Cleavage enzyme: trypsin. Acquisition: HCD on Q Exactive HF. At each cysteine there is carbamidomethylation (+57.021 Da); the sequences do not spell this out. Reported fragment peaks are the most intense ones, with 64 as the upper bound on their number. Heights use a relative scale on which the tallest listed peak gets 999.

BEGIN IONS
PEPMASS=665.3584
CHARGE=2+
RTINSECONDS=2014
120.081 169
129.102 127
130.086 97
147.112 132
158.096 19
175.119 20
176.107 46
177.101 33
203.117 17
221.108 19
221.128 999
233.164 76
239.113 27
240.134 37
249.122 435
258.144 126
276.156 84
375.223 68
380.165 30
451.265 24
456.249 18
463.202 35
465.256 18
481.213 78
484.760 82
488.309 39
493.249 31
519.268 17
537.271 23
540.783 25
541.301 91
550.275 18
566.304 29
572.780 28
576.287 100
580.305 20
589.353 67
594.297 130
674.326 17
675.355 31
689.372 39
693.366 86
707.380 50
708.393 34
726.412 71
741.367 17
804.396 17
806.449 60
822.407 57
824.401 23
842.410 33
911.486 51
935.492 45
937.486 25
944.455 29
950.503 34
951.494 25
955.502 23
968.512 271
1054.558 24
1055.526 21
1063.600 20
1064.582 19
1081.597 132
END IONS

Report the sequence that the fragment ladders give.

Precursor m/z = 665.3584, charge = 2+, neutral mass = 1328.702 Da.

Stepping through the y ions from the C-terminus, beginning from water plus a proton (19.018):
y1 147.112: +128.094 = K
y2 276.156: +129.044 = E
y3 375.223: +99.067 = V
y4 488.309: +113.086 = L/I
y5 589.353: +101.044 = T
y6 726.412: +137.059 = H
y8 911.486: +185.074 = possibly A + N, or G + Q (order not shown)
y9 968.512: +57.026 = G
y10 1081.597: +113.085 = L/I
Subtract the last y ion from the whole peptide (MH+): 248.11 = possibly F + T (order not shown)

Starting from a proton (1.007), the b series reads from the N-terminus:
b2 249.122: +248.115 = possibly F + T (order not shown)
b? 741.367: +492.245 = an open gap
b? 842.410: +101.043 = T
b? 955.502: +113.092 = L/I
b? 1054.558: +99.056 = V
Interval from the last b ion to the full peptide (MH+ less H2O): 257.14 = possibly E + K, or R + T (order not shown)

These singly charged ions give only part of the sequence: [248.115 Da]LG[185.074 Da]HTLVEK. Read L as L or I.

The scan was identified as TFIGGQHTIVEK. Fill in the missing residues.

TF weighs 248.116, for the gap of 248.115.
GQ weighs 185.080, for the gap of 185.074.
Its calculated mass is 1328.709 Da, and the precursor gives 1328.702.

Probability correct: 99%
Peak annotations: immonium F 120.081 | y1-H2O 129.102 | y1-NH3 130.086 | y1 147.112 | a2 221.128 | internal-HT 239.113 | b2 249.122 | y2-H2O 258.144 | y2 276.156 | y3 375.223 | internal-GGQH 380.165 | internal-HTIV 451.265 | y8(2+) 456.249 | y9(2+) 484.760 | y4 488.309 | b10-NH3(2+) 519.268 | y10(2+) 541.301 | y5 589.353 | y6 726.412 | b7 741.367 | b8-H2O 824.401 | b8 842.410 | y8 911.486 | b9-H2O 937.486 | y9-H2O 950.503 | y9-NH3 951.494 | b9 955.502 | y9 968.512 | b10 1054.558 | y10 1081.597